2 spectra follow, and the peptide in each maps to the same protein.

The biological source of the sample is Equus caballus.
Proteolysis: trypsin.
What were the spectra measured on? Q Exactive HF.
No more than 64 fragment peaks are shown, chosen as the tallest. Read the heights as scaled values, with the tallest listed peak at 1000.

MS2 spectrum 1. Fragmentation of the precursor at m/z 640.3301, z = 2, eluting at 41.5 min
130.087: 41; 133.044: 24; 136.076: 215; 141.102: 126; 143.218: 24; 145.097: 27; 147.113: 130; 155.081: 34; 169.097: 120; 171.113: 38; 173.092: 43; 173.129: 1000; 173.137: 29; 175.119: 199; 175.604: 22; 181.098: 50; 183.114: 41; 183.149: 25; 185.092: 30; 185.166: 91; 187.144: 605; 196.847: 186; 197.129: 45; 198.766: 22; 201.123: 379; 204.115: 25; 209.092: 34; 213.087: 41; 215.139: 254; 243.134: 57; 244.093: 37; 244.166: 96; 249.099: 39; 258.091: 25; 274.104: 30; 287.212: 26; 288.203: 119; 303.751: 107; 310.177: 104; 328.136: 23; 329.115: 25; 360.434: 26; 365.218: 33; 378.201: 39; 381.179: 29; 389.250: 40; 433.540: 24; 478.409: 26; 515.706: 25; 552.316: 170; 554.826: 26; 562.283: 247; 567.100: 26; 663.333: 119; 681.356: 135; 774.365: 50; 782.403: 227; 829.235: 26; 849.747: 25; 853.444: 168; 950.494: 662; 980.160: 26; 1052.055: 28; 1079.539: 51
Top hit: SLEPATEYTLR
ID confidence: near certain
Peaks accounted for:
130.087: 41 n/a; 133.044: 24 n/a; 136.076: 215 imm. Y; 141.102: 126 internal PA-CO; 143.218: 24 n/a; 145.097: 27 internal AT-CO; 147.113: 130 n/a; 155.081: 34 internal AT-H2O; 169.097: 120 internal PA; 171.113: 38 n/a; 173.092: 43 internal AT; 173.129: 1000 a_2; 173.137: 29 n/a; 175.119: 199 y_1; 175.604: 22 n/a; 181.098: 50 n/a; 183.114: 41 b_2-H2O; 183.149: 25 n/a; 185.092: 30 n/a; 185.166: 91 n/a; 187.144: 605 internal TL-CO; 196.847: 186 n/a; 197.129: 45 internal TL-H2O; 198.766: 22 n/a; 201.123: 379 b_2; 204.115: 25 n/a; 209.092: 34 n/a; 213.087: 41 n/a; 215.139: 254 internal TL; 243.134: 57 internal LE; 244.093: 37 n/a; 244.166: 96 n/a; 249.099: 39 n/a; 258.091: 25 n/a; 274.104: 30 n/a; 287.212: 26 n/a; 288.203: 119 y_2; 303.751: 107 n/a; 310.177: 104 n/a; 328.136: 23 n/a; 329.115: 25 n/a; 360.434: 26 n/a; 365.218: 33 n/a; 378.201: 39 internal YTL; 381.179: 29 n/a; 389.250: 40 y_3; 433.540: 24 n/a; 478.409: 26 n/a; 515.706: 25 n/a; 552.316: 170 y_4; 554.826: 26 n/a; 562.283: 247 n/a; 567.100: 26 n/a; 663.333: 119 n/a; 681.356: 135 y_5; 774.365: 50 n/a; 782.403: 227 y_6; 829.235: 26 n/a; 849.747: 25 n/a; 853.444: 168 y_7; 950.494: 662 y_8; 980.160: 26 n/a; 1052.055: 28 n/a; 1079.539: 51 y_9

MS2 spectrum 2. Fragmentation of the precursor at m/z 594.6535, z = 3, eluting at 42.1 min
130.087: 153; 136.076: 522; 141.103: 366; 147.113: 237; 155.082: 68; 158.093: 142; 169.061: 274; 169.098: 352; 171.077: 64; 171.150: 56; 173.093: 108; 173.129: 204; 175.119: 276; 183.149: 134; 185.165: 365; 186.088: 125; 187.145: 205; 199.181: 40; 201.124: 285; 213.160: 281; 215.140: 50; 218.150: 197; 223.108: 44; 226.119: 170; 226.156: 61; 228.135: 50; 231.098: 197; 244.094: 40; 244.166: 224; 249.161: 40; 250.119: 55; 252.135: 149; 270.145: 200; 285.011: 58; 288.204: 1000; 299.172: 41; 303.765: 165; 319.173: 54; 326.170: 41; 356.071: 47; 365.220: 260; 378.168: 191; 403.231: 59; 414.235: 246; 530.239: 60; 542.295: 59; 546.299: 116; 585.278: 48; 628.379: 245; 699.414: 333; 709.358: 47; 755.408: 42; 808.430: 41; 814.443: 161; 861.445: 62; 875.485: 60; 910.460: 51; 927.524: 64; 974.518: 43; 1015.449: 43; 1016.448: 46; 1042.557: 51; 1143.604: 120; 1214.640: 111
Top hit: PATINAATDLDAPKDLR
ID confidence: near certain
Peaks accounted for:
130.087: 153 n/a; 136.076: 522 n/a; 141.103: 366 a_2; 147.113: 237 n/a; 155.082: 68 internal AT-H2O; 158.093: 142 y_1-NH3; 169.061: 274 n/a; 169.098: 352 b_2; 171.077: 64 n/a; 171.150: 56 n/a; 173.093: 108 internal AT; 173.129: 204 n/a; 175.119: 276 y_1; 183.149: 134 n/a; 185.165: 365 n/a; 186.088: 125 internal NA; 187.145: 205 internal TI-CO; 199.181: 40 n/a; 201.124: 285 n/a; 213.160: 281 n/a; 215.140: 50 internal TI; 218.150: 197 n/a; 223.108: 44 n/a; 226.119: 170 n/a; 226.156: 61 internal PK; 228.135: 50 internal IN; 231.098: 197 n/a; 244.094: 40 n/a; 244.166: 224 n/a; 249.161: 40 n/a; 250.119: 55 n/a; 252.135: 149 b_3-H2O; 270.145: 200 b_3; 285.011: 58 n/a; 288.204: 1000 y_2; 299.172: 41 internal INA; 303.765: 165 n/a; 319.173: 54 n/a; 326.170: 41 n/a; 356.071: 47 n/a; 365.220: 260 b_4-H2O; 378.168: 191 n/a; 403.231: 59 y_3; 414.235: 246 n/a; 530.239: 60 n/a; 542.295: 59 n/a; 546.299: 116 n/a; 585.278: 48 n/a; 628.379: 245 y_5; 699.414: 333 y_6; 709.358: 47 n/a; 755.408: 42 n/a; 808.430: 41 n/a; 814.443: 161 y_7; 861.445: 62 n/a; 875.485: 60 n/a; 910.460: 51 n/a; 927.524: 64 y_8; 974.518: 43 n/a; 1015.449: 43 n/a; 1016.448: 46 n/a; 1042.557: 51 y_9; 1143.604: 120 y_10; 1214.640: 111 y_11

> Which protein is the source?
Tenascin (TNC, A0A3Q2HD92).